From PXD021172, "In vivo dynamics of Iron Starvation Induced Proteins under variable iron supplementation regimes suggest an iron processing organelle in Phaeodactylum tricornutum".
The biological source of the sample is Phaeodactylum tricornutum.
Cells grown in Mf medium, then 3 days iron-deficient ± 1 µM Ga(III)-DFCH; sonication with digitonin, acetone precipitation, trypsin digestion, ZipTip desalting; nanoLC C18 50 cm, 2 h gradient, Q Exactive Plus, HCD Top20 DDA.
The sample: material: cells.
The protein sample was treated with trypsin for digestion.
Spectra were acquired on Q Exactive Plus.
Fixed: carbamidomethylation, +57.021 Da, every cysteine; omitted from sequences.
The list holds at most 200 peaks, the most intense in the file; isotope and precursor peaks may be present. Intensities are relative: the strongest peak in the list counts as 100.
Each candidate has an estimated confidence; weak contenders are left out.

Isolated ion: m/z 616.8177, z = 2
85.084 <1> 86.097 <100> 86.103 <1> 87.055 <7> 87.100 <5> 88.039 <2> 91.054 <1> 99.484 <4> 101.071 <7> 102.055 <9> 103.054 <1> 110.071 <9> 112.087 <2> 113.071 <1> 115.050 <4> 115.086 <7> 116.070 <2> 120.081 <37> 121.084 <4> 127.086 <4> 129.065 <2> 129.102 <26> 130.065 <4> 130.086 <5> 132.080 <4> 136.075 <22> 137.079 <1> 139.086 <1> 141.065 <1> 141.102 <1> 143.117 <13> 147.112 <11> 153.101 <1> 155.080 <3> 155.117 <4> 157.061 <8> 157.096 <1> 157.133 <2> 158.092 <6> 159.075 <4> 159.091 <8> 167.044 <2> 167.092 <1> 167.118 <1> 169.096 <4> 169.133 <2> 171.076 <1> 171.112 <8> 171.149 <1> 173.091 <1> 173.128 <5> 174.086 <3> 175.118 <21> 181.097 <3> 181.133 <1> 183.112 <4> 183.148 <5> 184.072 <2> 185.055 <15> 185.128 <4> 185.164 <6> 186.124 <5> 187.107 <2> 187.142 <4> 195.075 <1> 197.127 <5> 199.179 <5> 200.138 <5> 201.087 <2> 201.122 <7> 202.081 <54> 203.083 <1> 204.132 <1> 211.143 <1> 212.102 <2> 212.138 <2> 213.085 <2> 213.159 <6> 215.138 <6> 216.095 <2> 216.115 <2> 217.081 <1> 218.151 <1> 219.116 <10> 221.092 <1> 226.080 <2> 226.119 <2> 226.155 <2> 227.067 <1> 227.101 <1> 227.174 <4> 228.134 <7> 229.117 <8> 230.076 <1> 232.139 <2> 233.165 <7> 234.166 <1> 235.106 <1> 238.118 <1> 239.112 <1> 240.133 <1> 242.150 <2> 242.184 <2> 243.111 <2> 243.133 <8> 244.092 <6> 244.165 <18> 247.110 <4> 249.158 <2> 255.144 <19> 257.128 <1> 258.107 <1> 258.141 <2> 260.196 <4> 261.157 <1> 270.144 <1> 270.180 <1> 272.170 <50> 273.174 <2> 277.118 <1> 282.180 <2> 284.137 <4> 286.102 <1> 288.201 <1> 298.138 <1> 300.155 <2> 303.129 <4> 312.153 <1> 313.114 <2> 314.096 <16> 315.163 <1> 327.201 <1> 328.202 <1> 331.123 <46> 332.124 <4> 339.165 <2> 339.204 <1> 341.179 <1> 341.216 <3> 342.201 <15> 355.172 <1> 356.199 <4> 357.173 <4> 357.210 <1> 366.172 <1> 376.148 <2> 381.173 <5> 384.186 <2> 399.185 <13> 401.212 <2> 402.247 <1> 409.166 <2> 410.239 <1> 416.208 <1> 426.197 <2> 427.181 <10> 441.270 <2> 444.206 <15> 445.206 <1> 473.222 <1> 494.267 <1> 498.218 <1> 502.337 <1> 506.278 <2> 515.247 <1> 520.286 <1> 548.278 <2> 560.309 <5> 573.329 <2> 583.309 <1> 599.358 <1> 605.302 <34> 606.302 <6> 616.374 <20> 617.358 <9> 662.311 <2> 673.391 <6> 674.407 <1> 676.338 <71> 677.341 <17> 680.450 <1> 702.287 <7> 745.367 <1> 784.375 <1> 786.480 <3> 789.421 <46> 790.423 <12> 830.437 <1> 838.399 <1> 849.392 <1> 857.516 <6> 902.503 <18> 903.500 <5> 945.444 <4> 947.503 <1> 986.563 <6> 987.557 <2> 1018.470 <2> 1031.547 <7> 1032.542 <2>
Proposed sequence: SNELIAGFEPR
Estimated probability: 99%
Modified residues: none | Precursor mass error: +0.9 ppm | Explained intensity: 59% | Backbone bonds with an ion: 9 of 10 | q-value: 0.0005 | Protein match: Uncharacterized protein (PTTT1_LOCUS39311, A0A8J9X579) | Location: 26-36 | Taxon: Phaeodactylum tricornutum | Measured neutral mass: 1231.621 Da | Cleavage: one end was not made by the enzyme | Order taken from the database: S1-N2
What each peak is: 86.097 L/I immonium, 676.338 y6+, 202.081 b2+, 272.170 y2+, 789.421 y7+, 331.123 b3+, 120.081 F immonium, 605.302 y5+, 175.118 y1+, 255.144 y2-NH3+, 902.503 y8+, 677.341 y6+ 13C, 314.096 b3-NH3+, 185.055 b2-NH3+, 444.206 b4+, 790.423 y7+ 13C, 427.181 b4-NH3+, 102.055 E immonium, 243.133 int. EL, 1031.547 y9+, 101.071 int. AG-CO, 87.055 N immonium, 158.092 y1-NH3+, 215.138 int. EL-CO, 244.092 int. NE, 606.302 y5+ 13C, 903.500 y8+ 13C, 87.100 L/I immonium 13C, 199.179 int. LI-CO, 227.174 int. LI, 357.173 int. NEL, 303.129 a3+, 121.084 F immonium 13C, 185.128 int. IA, 332.124 b3+ 13C, 174.086 a2+, 313.114 b3-H2O+, 157.133 int. IA-CO, 242.150 int. IAG, 401.212 y3+, 426.197 b4-H2O+, 273.174 y2+ 13C, 548.278 y4+, 226.080 int. NE-H2O, 184.072 b2-H2O+, 129.065 int. AG, 384.186 y3-NH3+, 112.087 R-NH3 immonium, 216.095 int. NE-CO, 1032.542 y9+ 13C, 339.165 int. NEL-H2O, 203.083 b2+ 13C, 227.101 int. EP, 277.118 int. FE, 445.206 b4+ 13C